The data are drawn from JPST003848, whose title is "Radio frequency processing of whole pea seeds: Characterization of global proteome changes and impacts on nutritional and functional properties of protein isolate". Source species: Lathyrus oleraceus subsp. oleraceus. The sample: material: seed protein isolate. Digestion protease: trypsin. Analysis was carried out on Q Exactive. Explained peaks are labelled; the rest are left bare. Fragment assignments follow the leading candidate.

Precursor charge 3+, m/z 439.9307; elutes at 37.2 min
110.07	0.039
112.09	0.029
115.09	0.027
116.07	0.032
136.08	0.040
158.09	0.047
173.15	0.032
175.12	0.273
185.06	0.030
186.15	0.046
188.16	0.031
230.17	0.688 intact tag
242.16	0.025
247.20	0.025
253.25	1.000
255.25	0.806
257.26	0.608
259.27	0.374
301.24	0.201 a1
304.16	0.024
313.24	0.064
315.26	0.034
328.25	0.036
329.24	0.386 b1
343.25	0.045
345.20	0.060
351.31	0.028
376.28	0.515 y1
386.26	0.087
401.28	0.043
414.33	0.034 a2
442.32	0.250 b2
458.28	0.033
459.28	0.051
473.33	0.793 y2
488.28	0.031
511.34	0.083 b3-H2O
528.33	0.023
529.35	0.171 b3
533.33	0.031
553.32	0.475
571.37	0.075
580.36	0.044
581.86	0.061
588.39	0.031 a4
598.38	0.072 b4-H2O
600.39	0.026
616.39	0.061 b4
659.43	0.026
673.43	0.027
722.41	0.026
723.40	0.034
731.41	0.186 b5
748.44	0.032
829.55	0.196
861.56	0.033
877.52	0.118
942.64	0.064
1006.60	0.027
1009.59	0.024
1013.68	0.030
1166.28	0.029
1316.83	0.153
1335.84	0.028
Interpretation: [TMT6plex]-VLSSDNPK[TMT6plex], probability 0.99
PTMs: a TMT 6/10/11-plex tag on the N-terminus and a TMT 6/10/11-plex tag on K8; Chemical formula: C52[13C]8H102N12[15N]2O18; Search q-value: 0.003; Protein match: RuBisCO large subunit-binding protein subunit beta, chloroplastic (P08927); Measured neutral mass: 1316.770 Da